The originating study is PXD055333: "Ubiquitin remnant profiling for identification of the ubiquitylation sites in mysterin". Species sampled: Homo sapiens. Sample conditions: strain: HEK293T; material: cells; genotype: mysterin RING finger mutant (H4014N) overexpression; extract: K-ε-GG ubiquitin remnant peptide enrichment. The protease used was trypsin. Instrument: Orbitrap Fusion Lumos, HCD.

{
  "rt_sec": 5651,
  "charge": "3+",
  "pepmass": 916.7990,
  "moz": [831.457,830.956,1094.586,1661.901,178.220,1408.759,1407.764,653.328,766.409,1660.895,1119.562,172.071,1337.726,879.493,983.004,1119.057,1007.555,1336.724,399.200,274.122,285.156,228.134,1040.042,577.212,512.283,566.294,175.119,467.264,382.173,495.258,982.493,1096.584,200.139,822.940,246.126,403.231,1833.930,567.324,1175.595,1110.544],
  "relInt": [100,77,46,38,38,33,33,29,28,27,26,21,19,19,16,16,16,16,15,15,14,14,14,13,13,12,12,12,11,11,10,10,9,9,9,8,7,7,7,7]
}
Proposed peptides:
1. GNINIC[Carbamidomethyl]LMGDPGVAK[GG]SQLLSYIDR (0.99)
Molecular formula: C117H194N34O38S2 | Monoisotopic mass: 2747.3735 Da | Share of listed intensity explained: 86% | Backbone bonds with an ion: 16 of 23 | Protein: DNA replication licensing factor MCM7 (MCM7, P33993) | Stretches of unproven order: G1-N2, C6-L7, M8-D10, P11-V13, I22-D23
Peak annotations:
- 831.457: y14 2+ iso1
- 830.956: y14 2+
- 1094.586: y9
- 1661.901: y14 iso1
- 1408.759: y11 iso1
- 1407.764: y11
- 653.328: y5
- 766.409: y6
- 1660.895: y14
- 1119.562: y19 2+ iso1
- 172.071: b2
- 1337.726: y10 iso1
- 879.493: y7
- 1119.057: y19 2+
- 1007.555: y8
- 1336.724: y10
- 399.200: b4
- 274.122: internal IC[Carbamidomethyl]
- 285.156: b3
- 228.134: internal NI
- 512.283: b5
- 566.294: y4
- 175.119: y1
- 382.173: b4-NH3
- 495.258: b5-NH3
- 982.493: y17 2+
- 200.139: internal NI-CO
- 246.126: internal IC[Carbamidomethyl]-CO
- 403.231: y3
- 567.324: internal PGVAK[GG]
- 1175.595: y20 2+
- 1110.544: y19-NH3 2+